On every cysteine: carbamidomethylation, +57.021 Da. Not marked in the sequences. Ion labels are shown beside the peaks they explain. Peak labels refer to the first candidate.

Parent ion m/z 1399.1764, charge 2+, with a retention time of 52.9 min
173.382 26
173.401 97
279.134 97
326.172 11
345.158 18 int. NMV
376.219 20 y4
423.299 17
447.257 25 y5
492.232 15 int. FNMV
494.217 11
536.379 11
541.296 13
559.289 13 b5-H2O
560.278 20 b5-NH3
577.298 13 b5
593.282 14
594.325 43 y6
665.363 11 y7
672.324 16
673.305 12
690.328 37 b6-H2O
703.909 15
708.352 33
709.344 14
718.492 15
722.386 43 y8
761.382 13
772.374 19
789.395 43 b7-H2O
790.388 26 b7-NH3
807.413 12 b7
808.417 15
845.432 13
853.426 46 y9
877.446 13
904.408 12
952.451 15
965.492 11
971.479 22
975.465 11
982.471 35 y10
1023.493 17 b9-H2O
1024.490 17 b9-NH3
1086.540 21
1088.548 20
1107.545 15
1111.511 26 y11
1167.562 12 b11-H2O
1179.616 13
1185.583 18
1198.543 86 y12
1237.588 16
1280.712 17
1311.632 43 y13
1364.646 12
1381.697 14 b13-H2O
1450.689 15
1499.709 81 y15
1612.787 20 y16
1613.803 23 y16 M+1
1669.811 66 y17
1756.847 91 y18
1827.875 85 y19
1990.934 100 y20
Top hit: TLTFNMVYASGLTSLSQ(deam)EMGAFASAAK - 0.99
Chemical formula: C123H193N29O41S2
Theoretical neutral mass: 2796.3350 Da
From protein: Bacterial extracellular solute-binding protein (FEAC_09250, A0A0D8FVB3)
Organism: Ferrimicrobium acidiphilum

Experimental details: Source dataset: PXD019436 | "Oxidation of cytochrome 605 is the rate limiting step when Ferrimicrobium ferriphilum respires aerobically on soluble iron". Sample: Ferrimicrobium acidiphilum DSM 19497. The sample: run type: fraction series; strain: DSM 19497; material: cells; fraction: basic reverse phase fraction 05. Protease for the digest: trypsin. For these measurements the instrument was Orbitrap Fusion and fragmentation was done by HCD.